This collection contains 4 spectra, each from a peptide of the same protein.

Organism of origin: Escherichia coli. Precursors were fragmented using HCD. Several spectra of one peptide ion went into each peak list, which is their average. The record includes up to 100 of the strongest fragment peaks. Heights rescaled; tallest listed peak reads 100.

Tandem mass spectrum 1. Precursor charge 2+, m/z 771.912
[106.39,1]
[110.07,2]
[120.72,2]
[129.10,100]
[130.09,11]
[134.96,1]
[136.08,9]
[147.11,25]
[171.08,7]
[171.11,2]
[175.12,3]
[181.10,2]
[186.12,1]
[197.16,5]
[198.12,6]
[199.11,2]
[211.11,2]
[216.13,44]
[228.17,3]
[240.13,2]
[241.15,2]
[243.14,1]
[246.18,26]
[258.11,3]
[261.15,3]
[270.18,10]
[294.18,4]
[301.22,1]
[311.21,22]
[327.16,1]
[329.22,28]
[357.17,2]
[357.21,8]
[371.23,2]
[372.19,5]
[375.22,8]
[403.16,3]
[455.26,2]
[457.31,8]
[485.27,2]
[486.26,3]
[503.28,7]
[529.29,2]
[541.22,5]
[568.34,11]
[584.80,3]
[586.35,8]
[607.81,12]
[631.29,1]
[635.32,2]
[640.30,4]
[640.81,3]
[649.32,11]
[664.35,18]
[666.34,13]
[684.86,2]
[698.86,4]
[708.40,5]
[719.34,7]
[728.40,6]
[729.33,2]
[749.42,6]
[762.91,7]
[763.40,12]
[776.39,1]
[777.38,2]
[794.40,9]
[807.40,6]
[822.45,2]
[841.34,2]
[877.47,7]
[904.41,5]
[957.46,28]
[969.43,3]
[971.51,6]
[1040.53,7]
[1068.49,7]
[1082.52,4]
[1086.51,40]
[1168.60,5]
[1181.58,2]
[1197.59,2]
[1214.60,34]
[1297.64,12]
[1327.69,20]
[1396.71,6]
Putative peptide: SKLKEYQYQEVK
Confidence in the match: 0.99
Lower-ranked matches: n/a
Explained peaks: 129.10 = y1-18, 216.13 = b2, 1086.51 = y8, 1214.60 = y9, 329.22 = b3, 957.46 = y7, 246.18 = y2, 147.11 = y1, 311.21 = b3-18, 1327.69 = y10, 664.35 = y10^2, 666.34 = y5, 1297.64 = b10, 607.81 = y9^2, 763.40 = precursor-17^2, 130.09 = y1-17, 649.32 = b10^2, 568.34 = b5-18, 794.40 = y6, 136.08 = immonium Y, 375.22 = y3, 586.35 = b5, 457.31 = b4, 357.21 = y3-18, 503.28 = y4, 877.47 = b7, 1068.49 = y8-18, 1040.53 = b8, 762.91 = precursor-18^2, 1396.71 = b11, 198.12 = b2-18, 728.40 = y11^2, 749.42 = b6, 1168.60 = b9, 698.86 = b11^2, 640.81 = b10-17^2, 584.80 = b9^2, 258.11 = QE internal, 228.17 = y2-18, 486.26 = y4-17, 371.23 = LKE internal, 199.11 = b2-17, 485.27 = y4-18, 777.38 = y6-17, 357.17 = QEV internal, 776.39 = y6-18, 301.22 = a3

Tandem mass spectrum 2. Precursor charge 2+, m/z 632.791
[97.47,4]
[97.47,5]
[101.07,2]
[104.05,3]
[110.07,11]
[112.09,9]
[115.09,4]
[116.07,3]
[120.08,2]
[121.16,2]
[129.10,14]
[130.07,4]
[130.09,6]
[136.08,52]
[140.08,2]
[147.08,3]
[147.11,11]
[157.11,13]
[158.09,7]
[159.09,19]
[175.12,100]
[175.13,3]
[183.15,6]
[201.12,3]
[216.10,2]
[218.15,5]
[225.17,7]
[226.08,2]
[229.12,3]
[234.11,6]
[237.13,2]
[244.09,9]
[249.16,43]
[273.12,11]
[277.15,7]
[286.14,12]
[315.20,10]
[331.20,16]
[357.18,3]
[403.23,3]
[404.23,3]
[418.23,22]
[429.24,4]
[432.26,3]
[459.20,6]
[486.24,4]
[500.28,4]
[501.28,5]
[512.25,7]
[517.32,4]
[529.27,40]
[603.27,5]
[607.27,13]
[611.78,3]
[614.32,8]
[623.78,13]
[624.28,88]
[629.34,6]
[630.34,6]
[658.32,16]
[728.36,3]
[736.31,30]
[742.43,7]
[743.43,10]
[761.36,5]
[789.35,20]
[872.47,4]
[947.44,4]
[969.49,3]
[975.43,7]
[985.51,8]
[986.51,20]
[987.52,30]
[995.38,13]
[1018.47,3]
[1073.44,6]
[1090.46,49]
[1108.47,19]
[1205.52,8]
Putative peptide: RIGSDEMWDR
Confidence in the match: 0.99
Lower-ranked matches: n/a
Explained peaks: 175.12 = y1, 624.28 = precursor-17^2, 1090.46 = b9, 529.27 = b5, 736.31 = y5, 789.35 = b7, 1108.47 = y9, 159.09 = immonium W, 658.32 = b6, 157.11 = y1-18, 607.27 = y4, 995.38 = y8, 623.78 = precursor-18^2, 273.12 = y2-17, 112.09 = immonium R-17, 512.25 = b5-17, 975.43 = b8, 158.09 = y1-17, 459.20 = y3-17, 1073.44 = b9-17, 761.36 = a7, 501.28 = a5, 947.44 = a8, 104.05 = immonium M

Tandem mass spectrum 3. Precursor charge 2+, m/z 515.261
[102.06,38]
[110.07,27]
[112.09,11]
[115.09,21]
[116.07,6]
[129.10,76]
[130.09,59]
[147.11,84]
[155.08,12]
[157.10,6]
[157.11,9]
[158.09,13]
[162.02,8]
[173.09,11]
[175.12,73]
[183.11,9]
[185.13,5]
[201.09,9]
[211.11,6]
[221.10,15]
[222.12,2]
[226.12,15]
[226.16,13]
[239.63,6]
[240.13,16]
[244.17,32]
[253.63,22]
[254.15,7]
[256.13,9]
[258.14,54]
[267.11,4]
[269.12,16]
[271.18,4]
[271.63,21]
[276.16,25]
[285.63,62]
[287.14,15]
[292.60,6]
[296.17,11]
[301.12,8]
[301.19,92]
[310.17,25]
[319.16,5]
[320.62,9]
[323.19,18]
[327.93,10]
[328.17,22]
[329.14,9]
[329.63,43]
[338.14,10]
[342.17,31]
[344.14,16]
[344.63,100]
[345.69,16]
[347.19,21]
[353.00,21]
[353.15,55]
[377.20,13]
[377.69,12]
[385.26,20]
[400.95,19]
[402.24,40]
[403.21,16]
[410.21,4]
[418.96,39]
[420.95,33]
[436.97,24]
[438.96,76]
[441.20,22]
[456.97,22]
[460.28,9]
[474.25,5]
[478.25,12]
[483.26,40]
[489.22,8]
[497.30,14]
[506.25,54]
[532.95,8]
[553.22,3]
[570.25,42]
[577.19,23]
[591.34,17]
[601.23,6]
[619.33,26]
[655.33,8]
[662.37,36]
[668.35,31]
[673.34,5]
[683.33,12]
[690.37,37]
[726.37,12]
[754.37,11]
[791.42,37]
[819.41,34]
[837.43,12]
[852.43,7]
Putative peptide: RM[Oxidation]HELAEK
Confidence in the match: 0.99
Lower-ranked matches: n/a
Explained peaks: 147.11 = y1, 129.10 = y1-18, 285.63 = b4^2, 130.09 = y1-17, 258.14 = y2-18, 506.25 = b4-64, 570.25 = b4, 483.26 = precursor-64^2, 102.06 = immonium E, 690.37 = b6-64, 819.41 = b7-64, 342.17 = b5^2, 110.07 = immonium H, 619.33 = b5-64, 276.16 = y2, 441.20 = b3, 347.19 = y3, 377.20 = b3-64, 683.33 = b5, 377.69 = b6^2, 726.37 = y6, 112.09 = immonium R-17, 754.37 = b6, 460.28 = y4, 655.33 = a5, 553.22 = b4-17

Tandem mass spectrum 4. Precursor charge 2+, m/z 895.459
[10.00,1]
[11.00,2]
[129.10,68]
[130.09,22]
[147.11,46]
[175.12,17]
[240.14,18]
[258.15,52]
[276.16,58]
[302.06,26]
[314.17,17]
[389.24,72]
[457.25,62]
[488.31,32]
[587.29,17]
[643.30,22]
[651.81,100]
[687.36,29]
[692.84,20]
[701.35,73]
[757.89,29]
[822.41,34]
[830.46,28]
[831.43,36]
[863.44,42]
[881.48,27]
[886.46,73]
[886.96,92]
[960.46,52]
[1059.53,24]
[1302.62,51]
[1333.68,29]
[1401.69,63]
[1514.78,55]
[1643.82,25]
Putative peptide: RGKDLGSMDVNEVIEK
Confidence in the match: 0.99
Lower-ranked matches: n/a
Explained peaks: 651.81 = b12^2, 886.96 = precursor-17^2, 886.46 = precursor-18^2, 701.35 = b13^2, 389.24 = y3, 129.10 = y1-18, 1401.69 = b13, 457.25 = b4, 276.16 = y2, 1514.78 = b14, 960.46 = b9, 258.15 = y2-18, 1302.62 = b12, 147.11 = y1, 822.41 = b15^2, 488.31 = y4, 757.89 = b14^2, 1333.68 = y12, 830.46 = y7, 1643.82 = b15, 1059.53 = b10, 643.30 = b12-17^2, 130.09 = y1-17, 692.84 = b13-17^2, 587.29 = b11^2

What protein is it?
Threonine--tRNA ligase (thrS, P0A8M3).

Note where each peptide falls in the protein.
RMHELAEK (123-130), SKLKEYQYQEVK (283-294), RIGSDEMWDR (427-436), RGKDLGSMDVNEVIEK (612-627).

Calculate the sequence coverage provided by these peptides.
46/642 residues (7%).